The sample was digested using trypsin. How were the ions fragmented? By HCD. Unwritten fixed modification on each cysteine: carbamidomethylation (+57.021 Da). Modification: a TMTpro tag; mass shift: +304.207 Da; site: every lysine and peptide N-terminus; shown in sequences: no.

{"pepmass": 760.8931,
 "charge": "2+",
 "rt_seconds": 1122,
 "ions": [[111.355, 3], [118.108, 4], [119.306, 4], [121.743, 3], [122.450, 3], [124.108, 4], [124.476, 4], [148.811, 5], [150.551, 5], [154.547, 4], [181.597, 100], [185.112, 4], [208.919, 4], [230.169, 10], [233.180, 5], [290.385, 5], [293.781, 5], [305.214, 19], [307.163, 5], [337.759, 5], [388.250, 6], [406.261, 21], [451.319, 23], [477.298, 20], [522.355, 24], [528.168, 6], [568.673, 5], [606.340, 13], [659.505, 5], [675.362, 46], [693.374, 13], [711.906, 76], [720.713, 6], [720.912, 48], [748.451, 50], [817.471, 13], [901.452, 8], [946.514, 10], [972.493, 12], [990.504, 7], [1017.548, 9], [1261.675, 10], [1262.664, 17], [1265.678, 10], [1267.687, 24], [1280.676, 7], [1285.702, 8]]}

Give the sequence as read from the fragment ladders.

Precursor m/z = 760.8931, charge = 2+, neutral mass = 1519.772 Da.

y series, C-terminal end first, starting from the mass of water plus a proton (19.018):
y1 451.319: +432.301 = K(+304.21)
y2 522.355: +71.036 = A
y4 748.451: +226.096 = perhaps E + P (order unknown)
From the final y ion to the full peptide (MH+): 772.33 = unidentified residues

b ladder from the N-terminus, baseline proton = 1.007:
b1 406.261: +405.254 = T with the terminal +304.21
b2 477.298: +71.037 = A
b3 606.340: +129.042 = E

Given the precursor mass, the b ion at 606.340 and the y ion at 748.451 break bonds that are 167.00 apart: S(+79.97)

Reading, N- to C-terminus: TAES[Phospho][226.096]AK (unresolved stretches are given as masses).

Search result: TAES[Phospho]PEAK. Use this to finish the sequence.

226.096: PE, 226.095 by calculation
Total: 1519.778 Da calculated, 1519.772 Da from the precursor.

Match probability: 0.99
Assignments: 451.32: y1; 522.36: y2; 748.45: y4; 406.26: b1; 477.30: b2; 606.34: b3; 817.47: y5-98; 946.51: y6-98; 1017.55: y7-98; 675.36: b4-98; 901.45: b6-98; 972.49: b7-98; 711.91: precursor-98^2; 305.21: cleaved tag